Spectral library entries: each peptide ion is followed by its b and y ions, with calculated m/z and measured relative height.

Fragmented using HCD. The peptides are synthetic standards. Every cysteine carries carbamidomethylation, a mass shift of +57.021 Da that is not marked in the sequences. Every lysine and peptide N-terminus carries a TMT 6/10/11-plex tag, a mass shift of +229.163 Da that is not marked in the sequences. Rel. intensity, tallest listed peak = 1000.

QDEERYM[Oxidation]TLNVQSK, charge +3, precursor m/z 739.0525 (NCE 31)
ion 463.308: 1000 y2+
ion 473.256: 1000 b2+
ion 591.366: 1000 y3+
ion 602.298: 500 b3+
ion 804.478: 500 y5+
ion 807.430: 500 y11++
ion 871.951: 1000 y12++

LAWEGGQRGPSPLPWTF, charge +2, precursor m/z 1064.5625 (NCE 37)
ion 267.134: 100 y2+
ion 343.254: 1000 b1+
ion 414.291: 800 b2+
ion 453.213: 50 y3+
ion 550.266: 300 y4+
ion 564.312: 80 b8++
ion 600.371: 320 b3+
ion 684.865: 200 b11++
ion 729.413: 390 b4+
ion 733.391: 160 b12++
ion 760.403: 40 y6+
ion 786.435: 90 b5+
ion 789.933: 490 b13++
ion 838.460: 160 b14++
ion 843.456: 70 b6+
ion 931.499: 180 b15++
ion 944.488: 40 y8+
ion 971.515: 100 b7+
ion 982.023: 70 b16++
ion 1127.616: 90 b8+
ion 1157.610: 40 y10+
ion 1368.722: 50 b11+
ion 1399.712: 170 y13+
ion 1528.754: 60 y14+
ion 1578.859: 60 b13+
ion 1714.834: 50 y15+
ion 1785.871: 80 y16+

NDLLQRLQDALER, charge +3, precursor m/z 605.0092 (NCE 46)
ion 175.119: 1000 y1+
ion 304.162: 60 y2+
ion 344.213: 110 b1+
ion 417.246: 50 y3+
ion 459.240: 800 b2+
ion 485.288: 60 b6++
ion 488.283: 470 y4+
ion 500.780: 10 y8++
ion 541.830: 10 b7++
ion 564.810: 10 y9++
ion 572.324: 400 b3+
ion 603.310: 90 y5+
ion 605.859: 40 b8++
ion 663.372: 370 b9++
ion 677.894: 70 y11++
ion 685.408: 170 b4+
ion 698.891: 50 b10++
ion 731.368: 80 y6+
ion 755.433: 20 b11++
ion 813.467: 50 b5+
ion 819.954: 20 b12++
ion 844.452: 80 y7+
ion 1325.737: 10 b9+

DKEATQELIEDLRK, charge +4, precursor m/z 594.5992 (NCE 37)
ion 323.234: 1000 y3++
ion 345.197: 32 b1+
ion 376.276: 63 y1+
ion 380.748: 48 y4++
ion 416.252: 48 b3++
ion 451.771: 32 b4++
ion 502.295: 32 b5++
ion 558.353: 32 y7++
ion 566.324: 79 b6++
ion 630.845: 302 b7++
ion 667.374: 16 b13+++
ion 677.733: 48 y13+++
ion 686.904: 32 y9++
ion 687.387: 222 b8++
ion 737.427: 32 y10++
ion 743.930: 63 b9++
ion 772.946: 32 y11++
ion 808.451: 48 b10++
ion 837.467: 16 y12++
ion 865.964: 302 b11++

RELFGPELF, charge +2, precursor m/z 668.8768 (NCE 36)
ion 166.086: 80 y1+
ion 279.170: 60 y2+
ion 386.271: 40 b1+
ion 388.237: 30 b4++
ion 416.748: 110 b5++
ion 465.274: 180 b6++
ion 505.266: 20 y4+
ion 515.314: 50 b2+
ion 529.795: 1000 b7++
ion 586.337: 140 b8++
ion 628.398: 30 b3+
ion 775.466: 40 b4+
ion 832.488: 70 b5+
ion 1058.583: 150 b7+

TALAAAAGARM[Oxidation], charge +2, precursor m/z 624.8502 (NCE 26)
ion 166.053: 80 y1+
ion 331.218: 340 b1+
ion 402.255: 230 b2+
ion 450.213: 80 y4+
ion 515.339: 340 b3+
ion 521.250: 110 y5+
ion 542.327: 1000 b10++
ion 586.376: 260 b4+
ion 657.413: 220 b5+
ion 663.324: 190 y7+
ion 728.450: 170 b6+
ion 734.361: 290 y8+
ion 799.488: 160 b7+
ion 847.445: 120 y9+
ion 856.509: 100 b8+
ion 918.483: 180 y10+
ion 927.546: 100 b9+

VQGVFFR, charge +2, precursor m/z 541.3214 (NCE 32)
ion 175.119: 840 y1+
ion 322.187: 90 y2+
ion 329.239: 440 b1+
ion 457.297: 210 b2+
ion 469.256: 60 y3+
ion 514.319: 390 b3+
ion 568.324: 40 y4+
ion 613.387: 960 b4+
ion 625.346: 190 y5+
ion 753.404: 550 y6+
ion 760.456: 1000 b5+
ion 907.524: 360 b6+

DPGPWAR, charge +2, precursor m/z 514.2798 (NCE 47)
ion 175.119: 650 y1+
ion 246.156: 80 y2+
ion 345.197: 1000 b1+
ion 432.235: 20 y3+
ion 442.250: 80 b2+
ion 499.271: 950 b3+
ion 529.288: 60 y4+
ion 586.310: 70 y5+
ion 596.324: 30 b4+
ion 683.362: 1000 y6+
ion 782.403: 30 b5+